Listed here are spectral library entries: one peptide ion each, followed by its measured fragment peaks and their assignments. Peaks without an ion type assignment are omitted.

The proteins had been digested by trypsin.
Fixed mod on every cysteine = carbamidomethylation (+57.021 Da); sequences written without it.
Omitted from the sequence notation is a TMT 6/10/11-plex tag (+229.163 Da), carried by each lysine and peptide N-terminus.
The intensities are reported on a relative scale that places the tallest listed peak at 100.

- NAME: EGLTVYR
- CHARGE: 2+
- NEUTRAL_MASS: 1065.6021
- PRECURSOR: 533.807
m/z (Th)	Height	ion
136.075	69	imm(Y)
143.117	9	internal GL-CO
157.107	3	y1-H2O+
158.091	23	y1-NH3+
171.111	9	internal GL
173.128	11	internal TV-CO
175.117	100	y1+
183.111	2	internal TV-H2O
187.142	2	internal LT-CO
197.129	3	internal LT-H2O
201.122	7	internal TV
215.138	2	internal LT
230.169	57	whole tag
235.143	7	internal VY-CO
254.148	8	internal GLT-H2O
263.138	2	internal VY
272.160	6	internal GLT
321.155	12	y2-NH3+
331.217	6	a1+
359.212	8	b1+
416.232	9	b2+
420.222	3	y3-NH3+
437.245	2	y3+
501.321	8	a3+
524.804	3	parent-H2O++
529.316	17	b3+
538.295	5	y4+
602.371	5	a4+
612.350	10	b4-H2O+
630.363	46	b4+
651.382	3	y5+
690.388	2	y6-H2O+
701.439	11	a5+
708.401	21	y6+
711.420	7	b5-H2O+
729.432	29	b5+
Reliability: 0.95

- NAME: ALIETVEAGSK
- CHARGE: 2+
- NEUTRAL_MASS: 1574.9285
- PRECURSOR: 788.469
m/z (Th)	Height	ion
216.099	5	internal AGS
230.169	100	whole tag
273.213	13	a1+
301.206	10	b1+
376.274	13	y1+
386.297	7	a2+
414.288	21	b2+
499.376	5	a3+
527.370	22	b3+
591.361	21	y4+
656.414	24	b4+
720.405	19	y5+
757.467	11	b5+
819.469	23	y6+
920.521	12	y7+
921.529	13	y7+ isotope
985.578	12	b7+
1049.569	18	y8+
1056.599	9	b8+
1162.666	12	y9+
1275.732	11	y10+
Reliability: 0.99